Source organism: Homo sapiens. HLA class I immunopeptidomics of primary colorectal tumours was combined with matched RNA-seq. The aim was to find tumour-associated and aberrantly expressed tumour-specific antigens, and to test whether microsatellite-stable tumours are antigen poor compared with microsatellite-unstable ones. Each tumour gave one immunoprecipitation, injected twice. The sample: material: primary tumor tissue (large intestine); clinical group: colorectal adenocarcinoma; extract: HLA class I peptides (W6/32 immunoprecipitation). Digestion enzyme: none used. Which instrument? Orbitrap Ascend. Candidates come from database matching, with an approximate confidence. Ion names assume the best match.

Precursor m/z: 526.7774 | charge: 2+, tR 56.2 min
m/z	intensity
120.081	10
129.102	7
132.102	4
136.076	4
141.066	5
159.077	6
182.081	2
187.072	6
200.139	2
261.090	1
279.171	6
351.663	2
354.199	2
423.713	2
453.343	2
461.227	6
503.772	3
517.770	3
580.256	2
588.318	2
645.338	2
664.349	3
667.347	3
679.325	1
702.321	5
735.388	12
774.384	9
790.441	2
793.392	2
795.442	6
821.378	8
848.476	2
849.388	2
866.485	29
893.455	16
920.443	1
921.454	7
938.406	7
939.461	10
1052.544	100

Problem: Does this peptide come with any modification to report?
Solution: No reportable modification.

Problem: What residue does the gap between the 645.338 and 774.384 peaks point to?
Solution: Here the gap is 129.046, a match for glutamate (E) with its residue mass of 129.043.

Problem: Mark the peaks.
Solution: 132.102: y1, 279.171: y2, 667.347: y5, 795.442: y6, 866.485: y7, 187.072: b2, 645.338: b6, 774.384: b7, 921.454: b8, 461.227: b8²⁺, 848.476: y7-H2O, 159.077: a2, 893.455: a8, 517.770: precursor-H2O²⁺, 1052.544: precursor, 120.081: Imm-F

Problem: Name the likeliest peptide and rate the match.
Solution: GEAKKMEFL
Certainty: very strong, 99%

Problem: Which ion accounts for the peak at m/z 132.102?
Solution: m/z 132.102 is assigned as y1, that is, the last residue (L), charge 1+.

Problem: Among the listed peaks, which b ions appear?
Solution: b2, b6, b7 and b8.

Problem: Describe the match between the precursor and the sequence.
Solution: The mass error is +2.9 ppm, as the calculated m/z is 526.7759.

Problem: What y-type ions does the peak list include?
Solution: y1, y2, y5, y6 and y7.